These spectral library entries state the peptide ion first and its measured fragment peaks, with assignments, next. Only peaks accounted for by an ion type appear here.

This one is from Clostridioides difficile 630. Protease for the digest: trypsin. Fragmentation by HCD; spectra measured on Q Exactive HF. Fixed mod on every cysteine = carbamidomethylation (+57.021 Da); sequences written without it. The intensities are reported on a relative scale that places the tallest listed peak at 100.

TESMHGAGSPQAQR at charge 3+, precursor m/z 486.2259
• (871.44, 100) = y9
• (203.10, 90) = a2
• (374.21, 88) = y3
• (599.33, 85) = y5
• (110.07, 76) = immonium H
• (300.17, 58) = y5++
• (502.27, 55) = y4
• (175.12, 51) = y1
• (504.75, 50) = y10++
• (743.38, 41) = y7
• (231.10, 31) = b2
• (840.33, 28) = b9-H2O
• (814.42, 23) = y8
• (613.79, 22) = y12++
• (356.14, 21) = internal SMH
• (226.12, 21) = internal PQ
• (185.09, 21) = internal SP
• (291.65, 18) = y5-NH3++
• (338.13, 17) = internal SMH-H2O
• (195.09, 17) = internal HG
• (303.18, 16) = y2
• (858.34, 15) = b9
• (771.31, 15) = b8
• (102.06, 13) = immonium E
• (101.07, 12) = immonium Q
• (669.30, 11) = y13-H2O++
• (582.30, 11) = y5-NH3
• (686.35, 10) = y6
• (1008.50, 10) = y10
• (854.41, 10) = y9-NH3
• (413.16, 9) = internal SMHG
• (495.75, 9) = y10-H2O++
• (496.24, 8) = y10-NH3++
P(correct): 99%

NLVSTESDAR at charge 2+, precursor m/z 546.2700
• (200.14, 100) = a2
• (765.34, 90) = y7
• (864.40, 67) = y8
• (246.16, 43) = y2
• (228.13, 36) = b2
• (327.20, 19) = b3
• (678.30, 14) = y6
• (175.12, 13) = y1
• (448.21, 10) = y4
• (577.26, 7) = y5
• (310.18, 5) = b3-NH3
• (846.39, 5) = b8
• (747.33, 5) = y7-H2O
• (309.19, 4) = b3-H2O
• (158.09, 3) = y1-NH3
• (211.11, 2) = b2-NH3
• (229.13, 2) = y2-NH3
• (748.32, 2) = y7-NH3
• (187.11, 2) = internal VS
P(correct): 99%

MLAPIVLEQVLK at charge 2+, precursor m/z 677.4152
• (217.14, 100) = a2
• (828.52, 71) = y7
• (245.13, 66) = b2
• (183.15, 65) = internal PI-CO
• (1038.65, 64) = y9
• (729.45, 34) = y6
• (211.14, 28) = internal PI
• (519.83, 22) = y9++
• (941.61, 21) = y8
• (1109.70, 20) = y10
• (316.17, 19) = b3
• (310.21, 18) = internal PIV
• (680.40, 18) = internal PIVLEQ
• (470.26, 15) = internal VLEQ
• (616.37, 15) = y5
• (147.11, 8) = y1
• (104.05, 8) = immonium M
• (228.14, 6) = internal QV
• (381.25, 6) = internal APIV
• (371.19, 6) = internal LEQ
• (487.32, 6) = y4
• (141.10, 5) = internal AP-CO
• (169.10, 5) = internal AP
• (130.09, 4) = y1-NH3
• (282.18, 4) = internal LAP
• (129.10, 4) = y1-H2O
• (213.16, 4) = internal IV
P(correct): 99%

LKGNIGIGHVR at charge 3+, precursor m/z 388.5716
• (175.12, 100) = y1
• (468.27, 47) = y4
• (638.38, 40) = y6
• (141.10, 14) = b3-H2O++
• (110.07, 13) = immonium H
• (581.36, 12) = y5
• (274.19, 9) = y2
• (234.64, 9) = y4++
• (751.45, 8) = y7
• (525.81, 5) = y10++
• (411.25, 5) = y3
• (158.09, 5) = y1-NH3
• (112.09, 5) = immonium R-NH3
• (583.36, 4) = b6
P(correct): 99%